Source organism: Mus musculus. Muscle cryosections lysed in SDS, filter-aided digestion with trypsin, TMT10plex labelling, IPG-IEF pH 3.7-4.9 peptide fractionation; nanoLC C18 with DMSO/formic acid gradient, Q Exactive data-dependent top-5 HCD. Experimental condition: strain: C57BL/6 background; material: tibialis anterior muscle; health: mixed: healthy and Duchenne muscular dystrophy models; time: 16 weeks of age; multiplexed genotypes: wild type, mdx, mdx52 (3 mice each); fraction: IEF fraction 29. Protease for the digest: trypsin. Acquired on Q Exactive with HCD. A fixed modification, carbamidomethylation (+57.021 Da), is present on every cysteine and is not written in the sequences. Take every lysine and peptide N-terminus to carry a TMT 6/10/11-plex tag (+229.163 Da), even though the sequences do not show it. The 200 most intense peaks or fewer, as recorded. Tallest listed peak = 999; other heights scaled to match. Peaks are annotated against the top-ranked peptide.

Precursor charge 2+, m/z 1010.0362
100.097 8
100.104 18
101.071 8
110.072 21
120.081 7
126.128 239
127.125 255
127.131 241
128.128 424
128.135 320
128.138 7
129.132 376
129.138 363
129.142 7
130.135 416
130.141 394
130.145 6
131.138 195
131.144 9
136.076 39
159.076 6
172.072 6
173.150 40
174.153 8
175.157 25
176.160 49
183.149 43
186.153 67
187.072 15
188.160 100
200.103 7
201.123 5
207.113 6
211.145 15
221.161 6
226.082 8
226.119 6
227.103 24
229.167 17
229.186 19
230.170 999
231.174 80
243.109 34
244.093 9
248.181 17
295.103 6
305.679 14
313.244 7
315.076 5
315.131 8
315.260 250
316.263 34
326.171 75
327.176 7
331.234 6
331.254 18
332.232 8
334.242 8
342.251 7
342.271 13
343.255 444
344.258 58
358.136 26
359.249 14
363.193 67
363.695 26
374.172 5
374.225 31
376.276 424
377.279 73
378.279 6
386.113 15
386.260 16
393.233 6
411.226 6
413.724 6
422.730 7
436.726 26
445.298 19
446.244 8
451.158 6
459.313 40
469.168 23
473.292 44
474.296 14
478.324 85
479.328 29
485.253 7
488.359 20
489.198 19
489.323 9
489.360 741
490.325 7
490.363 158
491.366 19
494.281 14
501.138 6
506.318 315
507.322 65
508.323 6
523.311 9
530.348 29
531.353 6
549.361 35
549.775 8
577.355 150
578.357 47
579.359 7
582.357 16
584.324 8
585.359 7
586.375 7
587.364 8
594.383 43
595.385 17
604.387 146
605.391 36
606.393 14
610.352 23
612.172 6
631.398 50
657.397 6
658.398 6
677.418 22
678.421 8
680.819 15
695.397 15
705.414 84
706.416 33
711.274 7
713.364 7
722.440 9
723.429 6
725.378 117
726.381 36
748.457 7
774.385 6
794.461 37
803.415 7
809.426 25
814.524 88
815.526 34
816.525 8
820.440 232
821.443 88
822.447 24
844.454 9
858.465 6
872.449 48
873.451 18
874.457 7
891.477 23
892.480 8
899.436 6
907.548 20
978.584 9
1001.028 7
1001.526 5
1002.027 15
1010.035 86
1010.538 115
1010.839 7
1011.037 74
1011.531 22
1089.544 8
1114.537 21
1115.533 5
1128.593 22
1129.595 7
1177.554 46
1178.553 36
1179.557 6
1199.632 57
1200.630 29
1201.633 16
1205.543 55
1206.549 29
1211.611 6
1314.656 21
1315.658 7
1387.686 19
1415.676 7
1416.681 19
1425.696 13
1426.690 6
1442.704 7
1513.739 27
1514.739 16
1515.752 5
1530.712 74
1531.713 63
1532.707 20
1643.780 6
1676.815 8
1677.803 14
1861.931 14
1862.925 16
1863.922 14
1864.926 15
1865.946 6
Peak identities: 101.07 immonium Q, 126.13 tag reporter, 127.13 tag reporter, 127.13 tag reporter, 128.13 tag reporter, 128.14 tag reporter, 128.14 tag reporter, 129.13 tag reporter, 129.14 tag reporter, 129.14 tag reporter, 130.14 tag reporter, 130.14 tag reporter, 130.15 tag reporter, 131.14 tag reporter, 131.14 tag reporter, 136.08 immonium Y, 159.08 int DA-CO, 183.15 int PI-CO, 187.07 int DA, 200.10 int AQ, 211.15 int PI, 226.08 int AD(-18.01)G, 230.17 tag ion, 231.17 tag ion iso1, 244.09 int QD, 315.08 int D(-18.01)GC, 315.13 int AQD, 315.26 a(1), 316.26 a(1) iso1, 326.17 int PID, 327.18 int PID iso1, 343.26 b(1), 344.26 b(1) iso1, 359.25 y(1)-NH3, 376.28 y(1), 377.28 y(1) iso1, 378.28 y(1) iso2, 386.11 int AD(-18.01)GC, 478.32 a(2), 479.33 a(2) iso1, 489.36 y(2), 490.36 y(2) iso1, 491.37 y(2) iso2, 506.32 b(2), 507.32 b(2) iso1, 508.32 b(2) iso2, 549.36 a(3), 577.36 b(3), 578.36 b(3) iso1, 579.36 b(3) iso2, 586.38 y(3)-H2O, 587.36 y(3)-NH3, 604.39 y(3), 605.39 y(3) iso1, 606.39 y(3) iso2, 677.42 a(4), 678.42 a(4) iso1, 705.41 b(4), 706.42 b(4) iso1, 803.42 b(5)-NH3, 814.52 y(5), 815.53 y(5) iso1, 816.53 y(5) iso2, 820.44 b(5), 821.44 b(5) iso1, 822.45 b(5) iso2, 891.48 b(6), 892.48 b(6) iso1, 1001.03 precursor-H2O++, 1001.53 precursor-H2O++ iso1, 1010.04 precursor++, 1010.54 precursor++ iso1, 1011.04 precursor++ iso2, 1011.53 precursor++ iso3, 1128.59 y(8), 1129.60 y(8) iso1, 1177.55 a(9), 1178.55 a(9) iso1, 1179.56 a(9) iso2, 1199.63 y(9), 1200.63 y(9) iso1, 1201.63 y(9) iso2, 1205.54 b(9), 1206.55 b(9) iso1, 1314.66 y(10), 1315.66 y(10) iso1, 1387.69 a(11), 1415.68 b(11), 1425.70 y(11)-NH3, 1426.69 y(11)-NH3 iso1, 1442.70 y(11), 1530.71 b(12), 1531.71 b(12) iso1, 1532.71 b(12) iso2, 1676.82 y(13)
Potential peptides:
* LYAQDAD(-18.01)GCPIDIK (confidence 90%)
Modifications: dehydration on D7
Elemental formula: C84[13C]8H145N19[15N]2O27S
Error: +1.5 ppm
Backbone bonds with an ion: 10 of 13
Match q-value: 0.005
Source protein: Filamin-C (Flnc, Q8VHX6)
Species: Mus musculus
Measured neutral mass: 2018.058 Da